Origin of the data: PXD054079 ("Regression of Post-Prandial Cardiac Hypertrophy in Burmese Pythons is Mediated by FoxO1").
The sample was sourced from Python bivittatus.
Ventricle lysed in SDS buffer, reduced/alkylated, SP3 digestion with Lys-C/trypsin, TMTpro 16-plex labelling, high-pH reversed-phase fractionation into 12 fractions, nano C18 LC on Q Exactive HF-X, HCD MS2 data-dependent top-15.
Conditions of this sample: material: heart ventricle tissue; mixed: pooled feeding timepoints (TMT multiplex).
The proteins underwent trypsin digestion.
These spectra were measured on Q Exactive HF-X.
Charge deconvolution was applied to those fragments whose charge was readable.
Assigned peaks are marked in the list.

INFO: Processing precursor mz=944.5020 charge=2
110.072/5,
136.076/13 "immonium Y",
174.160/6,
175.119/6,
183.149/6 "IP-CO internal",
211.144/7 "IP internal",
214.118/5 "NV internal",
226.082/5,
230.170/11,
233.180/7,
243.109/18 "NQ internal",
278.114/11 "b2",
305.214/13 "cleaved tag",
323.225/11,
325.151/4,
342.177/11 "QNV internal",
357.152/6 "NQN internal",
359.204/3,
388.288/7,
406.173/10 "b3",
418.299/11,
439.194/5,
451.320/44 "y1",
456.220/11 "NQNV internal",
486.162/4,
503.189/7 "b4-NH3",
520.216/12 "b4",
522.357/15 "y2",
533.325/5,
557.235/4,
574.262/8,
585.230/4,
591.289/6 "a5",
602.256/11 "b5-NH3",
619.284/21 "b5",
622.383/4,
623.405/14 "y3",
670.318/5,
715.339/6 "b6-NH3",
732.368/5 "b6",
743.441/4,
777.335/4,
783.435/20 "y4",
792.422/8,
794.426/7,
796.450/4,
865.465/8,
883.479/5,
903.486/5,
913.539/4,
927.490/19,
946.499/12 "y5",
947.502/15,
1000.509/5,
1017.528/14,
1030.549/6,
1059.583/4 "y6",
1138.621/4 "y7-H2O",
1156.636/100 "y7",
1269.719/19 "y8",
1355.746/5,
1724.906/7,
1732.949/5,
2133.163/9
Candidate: YNQNVIPIYC[+57.0215]TAK[+304.2071] - 99%
Chemical formula: C79[13C]7H135N19[15N]2O24S | Precursor mass error: +0.5 ppm | Explained intensity: 62% | Backbone bonds with an ion: 11 of 12 | Protein: Sodium/potassium-transporting ATPase subunit beta (ATP1B1, A0A9F3W1V6) | Taxon: Python bivittatus | Measured neutral mass: 1886.989 Da